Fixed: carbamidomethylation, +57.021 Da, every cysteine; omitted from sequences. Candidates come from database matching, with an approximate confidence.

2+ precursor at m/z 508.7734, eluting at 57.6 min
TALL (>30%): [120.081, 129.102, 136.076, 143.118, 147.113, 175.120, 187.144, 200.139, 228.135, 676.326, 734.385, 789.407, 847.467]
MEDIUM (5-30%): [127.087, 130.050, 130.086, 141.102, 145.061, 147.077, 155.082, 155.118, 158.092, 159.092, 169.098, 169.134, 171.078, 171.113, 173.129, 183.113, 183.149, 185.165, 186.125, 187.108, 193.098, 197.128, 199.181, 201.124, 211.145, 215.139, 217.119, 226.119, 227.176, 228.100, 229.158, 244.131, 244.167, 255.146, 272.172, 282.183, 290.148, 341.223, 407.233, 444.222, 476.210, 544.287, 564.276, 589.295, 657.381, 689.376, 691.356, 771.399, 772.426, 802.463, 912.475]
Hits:
  NLLSLGEDR | 99%
PTMs: none; Theoretical neutral mass: 1015.5298 Da; Precursor error: +2.4 ppm; Intensity explained: 29%; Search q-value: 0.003; Neutral mass: 1015.532 Da; Order not shown by the fragments: N1-L2, G6-E7
Peak labels:
* 158.09 = y1-17
* 175.12 = y1
* 200.14 = a2
* 228.14 = b2
* 290.15 = y2
* 341.22 = b3
* 476.21 = y4
* 589.30 = y5
* 676.33 = y6
* 771.40 = y7-18
* 789.41 = y7

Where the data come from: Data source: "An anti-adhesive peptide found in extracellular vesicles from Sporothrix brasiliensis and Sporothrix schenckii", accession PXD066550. This sample is of Sporothrix sp. origin. Protease used: trypsin. Mass spectrometer Orbitrap Exploris 480, fragmentation HCD.